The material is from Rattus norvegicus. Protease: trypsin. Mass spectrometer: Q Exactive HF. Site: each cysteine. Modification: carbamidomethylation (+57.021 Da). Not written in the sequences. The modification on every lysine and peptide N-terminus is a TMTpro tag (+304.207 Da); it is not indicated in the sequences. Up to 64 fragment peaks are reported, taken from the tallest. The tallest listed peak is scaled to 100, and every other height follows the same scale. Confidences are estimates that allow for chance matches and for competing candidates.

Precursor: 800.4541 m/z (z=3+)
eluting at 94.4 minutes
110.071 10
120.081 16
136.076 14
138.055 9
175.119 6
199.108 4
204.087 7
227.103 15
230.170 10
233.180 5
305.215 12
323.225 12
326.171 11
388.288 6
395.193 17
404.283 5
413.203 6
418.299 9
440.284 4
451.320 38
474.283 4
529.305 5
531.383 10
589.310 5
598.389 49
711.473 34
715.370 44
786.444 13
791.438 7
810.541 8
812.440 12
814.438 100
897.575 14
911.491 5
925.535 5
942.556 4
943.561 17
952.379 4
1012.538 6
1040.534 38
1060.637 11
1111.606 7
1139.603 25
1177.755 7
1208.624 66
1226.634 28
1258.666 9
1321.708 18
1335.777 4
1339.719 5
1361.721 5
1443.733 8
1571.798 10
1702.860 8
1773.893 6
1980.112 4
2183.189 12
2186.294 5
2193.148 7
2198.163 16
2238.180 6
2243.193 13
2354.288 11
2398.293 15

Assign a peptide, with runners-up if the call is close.
SHGEVPEVSIYSVIFK
Confidence in the match: almost certain

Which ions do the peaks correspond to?
y1 (451.320), y2 (598.389), y3 (711.473), y4 (810.541), y5 (897.575), y6 (1060.637), b2 (529.305), b4 (715.370), b5 (814.438), b6 (911.491), b7 (1040.534), b8 (1139.603), b9 (1226.634), b10 (1339.719), y5-H2O++ (440.284), b9-H2O (1208.624), b10-H2O (1321.708), b12-H2O (1571.798), a5 (786.444), a7 (1012.538), a8 (1111.606), int PE-CO (199.108), int PE (227.103), int EVP (326.171), int PEVS (413.203), immonium H (110.071), immonium F (120.081), immonium Y (136.076), tag ion (305.215)

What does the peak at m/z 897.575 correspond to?
The peak at m/z 897.575 is the ion y5, which here means the last 5 residues (SVIFK), charge 1+.

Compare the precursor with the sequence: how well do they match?
The error is +0.5 ppm relative to the theoretical m/z of 800.4537.

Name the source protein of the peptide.
Astrotactin-2 (Astn2, A0A096MK06), residues 1157 to 1172; number of other genes with the same peptide: 1.

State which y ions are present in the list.
y1, y2, y3, y4, y5 and y6.